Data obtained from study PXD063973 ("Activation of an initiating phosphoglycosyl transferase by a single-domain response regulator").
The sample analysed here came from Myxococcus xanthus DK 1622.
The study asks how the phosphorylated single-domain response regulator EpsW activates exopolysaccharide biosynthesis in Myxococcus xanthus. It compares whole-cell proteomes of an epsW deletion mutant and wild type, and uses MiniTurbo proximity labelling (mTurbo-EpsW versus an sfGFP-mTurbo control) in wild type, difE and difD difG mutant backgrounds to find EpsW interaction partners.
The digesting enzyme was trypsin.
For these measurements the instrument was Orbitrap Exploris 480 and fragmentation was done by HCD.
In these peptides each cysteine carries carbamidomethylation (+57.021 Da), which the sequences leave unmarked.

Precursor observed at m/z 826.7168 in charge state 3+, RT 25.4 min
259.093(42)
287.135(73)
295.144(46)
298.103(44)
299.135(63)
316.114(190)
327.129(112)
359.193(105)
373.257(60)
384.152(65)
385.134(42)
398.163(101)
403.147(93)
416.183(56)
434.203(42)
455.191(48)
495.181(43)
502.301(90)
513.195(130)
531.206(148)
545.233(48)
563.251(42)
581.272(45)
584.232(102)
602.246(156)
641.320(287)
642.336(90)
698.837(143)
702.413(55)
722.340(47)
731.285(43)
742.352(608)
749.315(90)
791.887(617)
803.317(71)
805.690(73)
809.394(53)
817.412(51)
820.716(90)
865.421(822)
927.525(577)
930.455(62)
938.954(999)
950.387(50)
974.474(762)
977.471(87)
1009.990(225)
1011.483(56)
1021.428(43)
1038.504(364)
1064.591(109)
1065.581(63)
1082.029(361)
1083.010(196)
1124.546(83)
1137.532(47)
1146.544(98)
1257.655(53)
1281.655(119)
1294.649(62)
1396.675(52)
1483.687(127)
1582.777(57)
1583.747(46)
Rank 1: GEESGAAFFVSDGCHPQTVEVVR
Match probability: 99%
Elemental formula: C106H160N30O37S
Share of listed intensity explained: 80%
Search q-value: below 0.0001
Protein: Glycine dehydrogenase (decarboxylating) (gcvP, Q1D7X2)
Protein positions: 165-187
Measured neutral mass: 2477.129 Da
Matched peaks:
- 259.09: internal EE
- 287.14: internal SGAA
- 295.14: internal FF
- 298.10: b3-18
- 316.11: b3
- 373.26: y3
- 385.13: b4-18
- 403.15: b4
- 502.30: y4
- 513.20: b6-18
- 531.21: b6
- 584.23: b7-18
- 602.25: b7
- 641.32: y11^2
- 698.84: y12^2
- 702.41: y6
- 742.35: y13^2
- 749.32: b8
- 791.89: y14^2
- 820.72: precursor-18^3
- 865.42: y15^2
- 927.53: y8
- 930.46: y16-17^2
- 938.95: y16^2
- 974.47: y17^2
- 1009.99: y18^2
- 1038.50: y19^2
- 1064.59: y9
- 1082.03: y20^2
- 1137.53: y21-18^2
- 1146.54: y21^2
- 1281.66: y11
- 1396.68: y12
- 1483.69: y13
- 1582.78: y14